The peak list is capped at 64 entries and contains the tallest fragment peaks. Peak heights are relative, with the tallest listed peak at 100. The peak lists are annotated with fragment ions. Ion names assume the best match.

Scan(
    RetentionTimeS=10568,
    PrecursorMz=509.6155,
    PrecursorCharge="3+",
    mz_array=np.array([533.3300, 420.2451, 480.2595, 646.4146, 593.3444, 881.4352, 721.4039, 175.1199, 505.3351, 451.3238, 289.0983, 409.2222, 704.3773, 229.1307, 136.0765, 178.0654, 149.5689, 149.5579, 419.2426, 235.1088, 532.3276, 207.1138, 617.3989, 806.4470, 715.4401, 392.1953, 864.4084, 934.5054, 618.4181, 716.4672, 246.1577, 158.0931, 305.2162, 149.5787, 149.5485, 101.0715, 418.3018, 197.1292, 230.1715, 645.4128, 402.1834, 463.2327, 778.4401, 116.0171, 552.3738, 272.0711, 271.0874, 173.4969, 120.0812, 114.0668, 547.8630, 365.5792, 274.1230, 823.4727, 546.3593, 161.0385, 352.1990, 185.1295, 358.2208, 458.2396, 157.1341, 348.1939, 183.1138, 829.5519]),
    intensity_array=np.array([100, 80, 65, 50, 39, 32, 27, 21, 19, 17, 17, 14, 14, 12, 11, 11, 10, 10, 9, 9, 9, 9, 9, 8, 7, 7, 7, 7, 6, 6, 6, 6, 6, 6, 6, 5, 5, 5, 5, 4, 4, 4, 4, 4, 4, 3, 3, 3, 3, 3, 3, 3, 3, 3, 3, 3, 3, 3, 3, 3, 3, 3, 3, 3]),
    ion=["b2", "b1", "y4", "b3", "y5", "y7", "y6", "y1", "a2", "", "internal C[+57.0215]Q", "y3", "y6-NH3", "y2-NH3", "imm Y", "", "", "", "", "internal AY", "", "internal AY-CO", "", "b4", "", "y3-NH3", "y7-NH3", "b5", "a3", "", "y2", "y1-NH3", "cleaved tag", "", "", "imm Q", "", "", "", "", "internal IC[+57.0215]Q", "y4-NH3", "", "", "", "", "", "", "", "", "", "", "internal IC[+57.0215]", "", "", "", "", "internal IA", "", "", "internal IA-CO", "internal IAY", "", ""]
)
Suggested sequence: [+304.2071]-DIIC[+57.0215]QIAYAR
Confidence: 99%
Modifications: a TMTpro tag on the N-terminus and carbamidomethylation on C4; Elemental formula: C61[13C]7H112N16[15N]2O19S; Theoretical neutral mass: 1525.8247 Da; Precursor error: -0.0 ppm; Explained intensity: 77%; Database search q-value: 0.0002; Protein match: Large ribosomal subunit protein uL18 (Rpl5, P47962); Residues: 59-68; Protein's organism: Mus musculus

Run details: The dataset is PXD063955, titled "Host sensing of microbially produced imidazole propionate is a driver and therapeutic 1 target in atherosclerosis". Sample organism: Mus musculus. Peptides were generated by digestion with trypsin. Instrument: Orbitrap Fusion, HCD.